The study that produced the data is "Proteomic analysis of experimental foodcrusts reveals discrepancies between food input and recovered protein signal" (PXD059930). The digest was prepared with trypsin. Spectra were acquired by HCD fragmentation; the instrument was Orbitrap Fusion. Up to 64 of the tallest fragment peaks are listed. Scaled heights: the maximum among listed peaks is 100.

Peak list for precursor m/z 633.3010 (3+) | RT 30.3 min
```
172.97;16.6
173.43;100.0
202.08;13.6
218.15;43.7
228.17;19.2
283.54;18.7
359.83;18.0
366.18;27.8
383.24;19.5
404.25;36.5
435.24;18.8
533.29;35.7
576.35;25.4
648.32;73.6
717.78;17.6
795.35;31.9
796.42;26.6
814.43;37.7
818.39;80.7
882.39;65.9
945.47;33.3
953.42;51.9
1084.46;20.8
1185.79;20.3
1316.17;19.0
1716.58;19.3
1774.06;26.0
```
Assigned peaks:
218.15,y2
228.17,b2
404.25,y4
533.29,y5
648.32,y6
795.35,y7
796.42,b7-H2O
814.43,b7
818.39,y8-CH4SO
882.39,y8
945.47,b8
953.42,y9
1084.46,y10
Top hit: VKNLTEEMASM[+15.9949]DESVAK
Est. probability: 0.99
Other contenders: none
Modified residues: oxidation on M11
Elemental formula: C77H132N20O31S2
Calculated monoisotopic mass: 1896.8809 Da
Mass error: +0.2 ppm
Bonds covered: 9 of 16
Neutral mass: 1896.881 Da